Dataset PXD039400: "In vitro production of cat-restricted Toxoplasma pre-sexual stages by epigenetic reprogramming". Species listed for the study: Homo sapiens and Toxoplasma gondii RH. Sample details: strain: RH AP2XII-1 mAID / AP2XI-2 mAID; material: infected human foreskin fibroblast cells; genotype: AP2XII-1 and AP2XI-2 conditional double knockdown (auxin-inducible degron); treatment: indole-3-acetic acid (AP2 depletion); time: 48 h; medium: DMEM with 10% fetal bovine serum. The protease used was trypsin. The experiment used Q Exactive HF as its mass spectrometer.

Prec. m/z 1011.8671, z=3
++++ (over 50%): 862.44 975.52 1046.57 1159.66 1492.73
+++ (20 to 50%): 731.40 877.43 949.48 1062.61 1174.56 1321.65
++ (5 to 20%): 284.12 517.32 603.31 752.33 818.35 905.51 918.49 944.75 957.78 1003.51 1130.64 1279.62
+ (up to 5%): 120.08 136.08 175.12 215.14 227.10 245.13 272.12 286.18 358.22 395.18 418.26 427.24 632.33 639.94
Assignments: 175.12 = y1 | 517.32 = y4 | 632.33 = y5 | 731.40 = y6 | 862.44 = y7 | 975.52 = y8 | 1046.57 = y9 | 1159.66 = y10 | 215.14 = b2 | 286.18 = b3 | 1062.61 = b11 | 1492.73 = b15 | 949.48 = y17-17^2 | 227.10 = int PE | 272.12 = int AAE | 284.12 = int PEG
Rank 1: TIAAEAALHAIGEEDPEGVLALMVDDVKR, probability 0.90
Mods: none | Chemical formula: C131H217N35O45S | Theoretical neutral mass: 3032.5489 Da | Precursor mass error: +10.1 ppm | Share of listed intensity explained: 69% | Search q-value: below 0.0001 | From protein: C2 domain protein (BN1205_089880, B6KFK3) | Location: 230-258 | Observed mass: 3032.579 Da | Stretches of unproven order: T1-I2, A4-I11, G12-D15, P16-V19, D26-K28